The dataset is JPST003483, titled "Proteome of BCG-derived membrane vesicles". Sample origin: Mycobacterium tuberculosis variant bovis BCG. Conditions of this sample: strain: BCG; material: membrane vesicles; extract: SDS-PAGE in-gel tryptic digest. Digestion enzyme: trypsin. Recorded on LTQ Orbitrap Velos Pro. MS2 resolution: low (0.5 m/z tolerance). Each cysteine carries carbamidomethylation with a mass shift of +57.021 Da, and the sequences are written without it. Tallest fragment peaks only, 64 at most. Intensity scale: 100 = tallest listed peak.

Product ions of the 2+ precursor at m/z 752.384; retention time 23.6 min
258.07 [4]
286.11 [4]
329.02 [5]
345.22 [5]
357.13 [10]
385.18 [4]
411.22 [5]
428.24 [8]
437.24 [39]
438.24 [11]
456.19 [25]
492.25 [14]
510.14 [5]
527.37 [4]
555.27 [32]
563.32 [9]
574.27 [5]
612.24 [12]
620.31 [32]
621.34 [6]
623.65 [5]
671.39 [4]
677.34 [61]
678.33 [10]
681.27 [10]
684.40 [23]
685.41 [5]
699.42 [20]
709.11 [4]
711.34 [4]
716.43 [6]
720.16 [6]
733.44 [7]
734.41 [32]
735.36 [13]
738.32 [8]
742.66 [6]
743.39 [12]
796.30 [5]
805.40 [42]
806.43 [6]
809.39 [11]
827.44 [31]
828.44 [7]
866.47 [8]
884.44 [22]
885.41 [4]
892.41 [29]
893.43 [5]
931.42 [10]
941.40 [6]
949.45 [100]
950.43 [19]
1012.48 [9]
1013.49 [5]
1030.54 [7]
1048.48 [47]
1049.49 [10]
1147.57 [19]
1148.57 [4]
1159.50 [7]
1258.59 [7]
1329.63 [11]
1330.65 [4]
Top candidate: ADAVVVGSGAGGAM[+15.9949]VAR
Chance of being right: 99%
Modified residues: oxidation on M14 | Monoisotopic mass: 1502.7511 Da | Backbone bonds with an ion: 13 of 16 | Source protein: Uncharacterized GMC-type oxidoreductase Rv0492c (Rv0492c, P9WMV7) | Protein positions: 147-163 | Organism: Mycobacterium tuberculosis | Precursor neutral mass: 1502.753 Da
What each peak is:
258.07 → b3
345.22 → y3
357.13 → b4
428.24 → a5
456.19 → b5
492.25 → y4
527.37 → a6
555.27 → b6
563.32 → y5
574.27 → y13²⁺
612.24 → b7
620.31 → y6
621.34 → y6 13C
671.39 → a8
677.34 → y7
678.33 → y7 13C
681.27 → b8-H2O
699.42 → b8
738.32 → b9-H2O
743.39 → p-H2O²⁺
805.40 → y9
806.43 → y9 13C
809.39 → b10-H2O
827.44 → b10
828.44 → b10 13C
866.47 → b11-H2O
884.44 → b11
885.41 → b11 13C
892.41 → y10
893.43 → y10 13C
931.42 → y11-H2O
941.40 → b12
949.45 → y11
950.43 → y11 13C
1012.48 → b13
1013.49 → b13 13C
1030.54 → y12-H2O
1048.48 → y12
1049.49 → y12 13C
1147.57 → y13
1148.57 → y13 13C
1159.50 → b14
1258.59 → b15
1329.63 → b16
1330.65 → b16 13C